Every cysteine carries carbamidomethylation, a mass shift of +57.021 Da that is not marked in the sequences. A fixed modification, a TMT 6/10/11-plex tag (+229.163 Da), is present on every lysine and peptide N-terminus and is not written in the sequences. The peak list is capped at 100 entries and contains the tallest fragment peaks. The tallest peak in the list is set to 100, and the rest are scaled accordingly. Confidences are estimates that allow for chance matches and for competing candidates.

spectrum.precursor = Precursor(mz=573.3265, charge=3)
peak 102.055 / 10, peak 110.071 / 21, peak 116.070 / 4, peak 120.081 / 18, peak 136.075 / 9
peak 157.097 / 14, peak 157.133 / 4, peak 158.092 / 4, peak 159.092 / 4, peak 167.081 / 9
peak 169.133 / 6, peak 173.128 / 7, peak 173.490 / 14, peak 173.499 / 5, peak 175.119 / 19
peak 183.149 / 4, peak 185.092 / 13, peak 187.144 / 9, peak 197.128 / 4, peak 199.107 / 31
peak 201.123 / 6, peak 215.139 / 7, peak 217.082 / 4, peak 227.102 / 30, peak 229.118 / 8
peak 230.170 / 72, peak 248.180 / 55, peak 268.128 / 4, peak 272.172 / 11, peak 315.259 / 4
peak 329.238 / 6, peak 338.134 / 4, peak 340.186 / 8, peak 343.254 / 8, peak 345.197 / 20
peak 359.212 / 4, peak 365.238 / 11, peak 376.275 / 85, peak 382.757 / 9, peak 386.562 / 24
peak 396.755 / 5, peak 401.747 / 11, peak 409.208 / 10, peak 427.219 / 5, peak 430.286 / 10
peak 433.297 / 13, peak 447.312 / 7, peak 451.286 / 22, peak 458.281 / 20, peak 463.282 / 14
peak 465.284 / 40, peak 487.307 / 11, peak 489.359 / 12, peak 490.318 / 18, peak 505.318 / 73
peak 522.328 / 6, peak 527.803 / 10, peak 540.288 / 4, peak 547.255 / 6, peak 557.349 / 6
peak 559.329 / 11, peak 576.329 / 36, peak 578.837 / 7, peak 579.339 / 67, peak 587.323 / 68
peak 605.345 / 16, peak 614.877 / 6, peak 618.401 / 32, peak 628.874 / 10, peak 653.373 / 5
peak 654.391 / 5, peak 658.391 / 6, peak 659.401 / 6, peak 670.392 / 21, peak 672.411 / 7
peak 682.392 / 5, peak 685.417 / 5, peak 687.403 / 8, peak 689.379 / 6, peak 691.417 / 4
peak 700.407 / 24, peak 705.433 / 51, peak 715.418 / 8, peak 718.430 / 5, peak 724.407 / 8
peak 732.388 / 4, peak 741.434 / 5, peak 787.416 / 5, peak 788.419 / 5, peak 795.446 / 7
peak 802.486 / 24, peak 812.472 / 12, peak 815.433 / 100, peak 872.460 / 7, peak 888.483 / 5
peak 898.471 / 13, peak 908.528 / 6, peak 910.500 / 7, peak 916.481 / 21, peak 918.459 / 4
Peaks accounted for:
* 376.275 = y1 +K
* 505.318 = y2 +E
* 618.401 = y3 +I
* 705.433 = y4 +S
* 802.486 = y5 +P
* 401.747 = y5^2
* 345.197 = b1 +D
* 458.281 = b2 +L
* 587.323 = b3 +E
* 700.407 = b4 +L
* 815.433 = b5 +D
* 916.481 = b6 +T
* 487.307 = y2-18
* 682.392 = b4-18
* 898.471 = b6-18
* 430.286 = a2
* 559.329 = a3
* 672.411 = a4
* 888.483 = a6
* 427.219 = int(LDTP)
* 102.055 = imm(E)
* 230.170 = whole tag
Ranked matches:
  DLELDTPSIEK - 99%
Calculated mass: 1716.9551 Da
Mass error: +1.5 ppm
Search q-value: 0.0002
Neutral mass: 1716.958 Da
Residues the ladder does not order: none

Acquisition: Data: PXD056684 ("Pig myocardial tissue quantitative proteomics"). The sample was prepared from Sus scrofa domesticus. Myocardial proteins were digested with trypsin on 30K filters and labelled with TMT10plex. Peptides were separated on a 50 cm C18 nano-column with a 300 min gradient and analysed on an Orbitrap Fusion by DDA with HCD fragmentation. Sample conditions: strain: Large White; material: myocardial tissue. Protein cleavage by trypsin. The mass spectrometer used was Orbitrap Fusion, with HCD as the fragmentation method.